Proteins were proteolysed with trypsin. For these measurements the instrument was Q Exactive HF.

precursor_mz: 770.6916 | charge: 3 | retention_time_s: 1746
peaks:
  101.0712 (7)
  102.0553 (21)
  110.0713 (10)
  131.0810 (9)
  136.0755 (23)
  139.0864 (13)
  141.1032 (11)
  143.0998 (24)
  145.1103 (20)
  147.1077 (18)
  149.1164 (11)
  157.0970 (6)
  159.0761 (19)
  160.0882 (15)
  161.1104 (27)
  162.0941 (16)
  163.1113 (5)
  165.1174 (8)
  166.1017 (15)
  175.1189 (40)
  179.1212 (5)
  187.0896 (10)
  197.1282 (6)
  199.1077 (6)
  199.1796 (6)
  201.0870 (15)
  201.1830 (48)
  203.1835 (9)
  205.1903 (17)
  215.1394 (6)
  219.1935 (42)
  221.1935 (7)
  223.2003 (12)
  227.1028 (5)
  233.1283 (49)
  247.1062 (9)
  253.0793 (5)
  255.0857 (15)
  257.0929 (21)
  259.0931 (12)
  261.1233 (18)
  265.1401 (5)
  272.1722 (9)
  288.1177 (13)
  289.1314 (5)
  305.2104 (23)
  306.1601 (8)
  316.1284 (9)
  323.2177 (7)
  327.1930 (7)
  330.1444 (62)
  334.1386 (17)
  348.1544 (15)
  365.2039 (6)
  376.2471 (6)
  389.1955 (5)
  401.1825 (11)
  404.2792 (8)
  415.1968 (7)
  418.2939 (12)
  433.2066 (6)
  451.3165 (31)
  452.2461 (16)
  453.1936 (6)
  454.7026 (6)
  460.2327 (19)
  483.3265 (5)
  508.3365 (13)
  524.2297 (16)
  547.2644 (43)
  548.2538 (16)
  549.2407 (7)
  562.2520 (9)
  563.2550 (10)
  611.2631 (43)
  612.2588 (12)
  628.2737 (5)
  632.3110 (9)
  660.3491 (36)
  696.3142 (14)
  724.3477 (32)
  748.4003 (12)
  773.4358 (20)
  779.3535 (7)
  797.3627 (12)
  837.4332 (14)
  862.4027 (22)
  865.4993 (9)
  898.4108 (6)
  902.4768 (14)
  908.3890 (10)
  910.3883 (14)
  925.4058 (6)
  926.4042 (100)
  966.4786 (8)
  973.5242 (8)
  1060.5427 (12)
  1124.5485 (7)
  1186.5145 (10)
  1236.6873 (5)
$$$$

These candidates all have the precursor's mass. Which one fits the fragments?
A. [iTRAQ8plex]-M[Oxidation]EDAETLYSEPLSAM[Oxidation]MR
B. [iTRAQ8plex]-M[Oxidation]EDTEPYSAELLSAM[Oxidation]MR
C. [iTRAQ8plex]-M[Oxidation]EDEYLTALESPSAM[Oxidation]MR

Option B, [iTRAQ8plex]-M[Oxidation]EDTEPYSAELLSAM[Oxidation]MR. Matches (b and y ions) = 9 for A, 15 for B and 8 for C.

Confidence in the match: very likely
Fragment ions: 175.1189 = y1, 306.1601 = y2, 453.1936 = y3, 227.1028 = y3^2, 524.2297 = y4, 611.2631 = y5, 724.3477 = y6, 837.4332 = y7, 966.4786 = y8, 1124.5485 = y10, 452.2461 = b1, 696.3142 = b3, 797.3627 = b4, 926.4042 = b5, 1186.5145 = b7, 289.1314 = y2-NH3, 389.1955 = y3-CH4SO, 460.2327 = y4-CH4SO, 547.2644 = y5-CH4SO, 660.3491 = y6-CH4SO, 773.4358 = y7-CH4SO, 902.4768 = y8-CH4SO, 1060.5427 = y10-CH4SO, 779.3535 = b4-H2O, 862.4027 = b5-CH4SO, 908.3890 = b5-H2O, 898.4108 = a5, 288.1177 = internal SAE, 330.1444 = internal PYS-H2O, 348.1544 = internal PYS, 102.0553 = immonium E, 136.0755 = immonium Y, 305.2104 = tag ion